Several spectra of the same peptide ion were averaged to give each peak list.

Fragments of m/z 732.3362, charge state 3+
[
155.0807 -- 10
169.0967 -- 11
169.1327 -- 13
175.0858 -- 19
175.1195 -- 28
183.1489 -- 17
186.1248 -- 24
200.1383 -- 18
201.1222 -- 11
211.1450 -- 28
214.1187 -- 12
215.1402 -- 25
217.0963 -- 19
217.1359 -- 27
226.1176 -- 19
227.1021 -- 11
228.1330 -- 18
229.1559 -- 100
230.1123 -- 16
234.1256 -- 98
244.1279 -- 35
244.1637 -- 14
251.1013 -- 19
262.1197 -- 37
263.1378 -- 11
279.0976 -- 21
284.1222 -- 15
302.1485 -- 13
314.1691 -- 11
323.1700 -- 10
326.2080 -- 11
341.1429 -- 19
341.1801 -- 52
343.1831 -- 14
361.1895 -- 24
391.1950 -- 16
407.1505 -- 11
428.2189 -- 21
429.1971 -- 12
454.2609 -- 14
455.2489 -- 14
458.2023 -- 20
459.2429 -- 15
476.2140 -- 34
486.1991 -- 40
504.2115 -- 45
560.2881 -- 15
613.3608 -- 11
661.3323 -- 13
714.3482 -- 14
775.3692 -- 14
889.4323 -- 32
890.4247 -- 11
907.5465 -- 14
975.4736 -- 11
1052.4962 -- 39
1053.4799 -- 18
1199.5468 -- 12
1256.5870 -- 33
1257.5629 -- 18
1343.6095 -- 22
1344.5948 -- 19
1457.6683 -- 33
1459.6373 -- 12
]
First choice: NFVDYVNSGFYNNTTFHR
Chance of being right: 99%
Not ruled out: -
Modified residues: none | Formula: C100H135N27O30 | Bond coverage: 14 of 17 | Protein match: Peptidyl-prolyl cis-trans isomerase A (ppiA, P0AFL3) | Residues whose order the peaks leave open: N1-F2, Y5-V6, F16-H17
Peaks accounted for:
* 175.1195 = y1
* 234.1256 = a2
* 262.1197 = b2
* 343.1831 = b3-H2O
* 361.1895 = b3
* 458.2023 = b4-H2O
* 459.2429 = y3
* 476.2140 = b4
* 560.2881 = y4
* 661.3323 = y5
* 775.3692 = y6
* 889.4323 = y7
* 890.4247 = y7 isotope
* 1052.4962 = y8
* 1199.5468 = y9
* 1256.5870 = y10
* 1343.6095 = y11
* 1344.5948 = y11 isotope
* 1457.6683 = y12

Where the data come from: Organism: Escherichia coli. Which fragmentation method? HCD.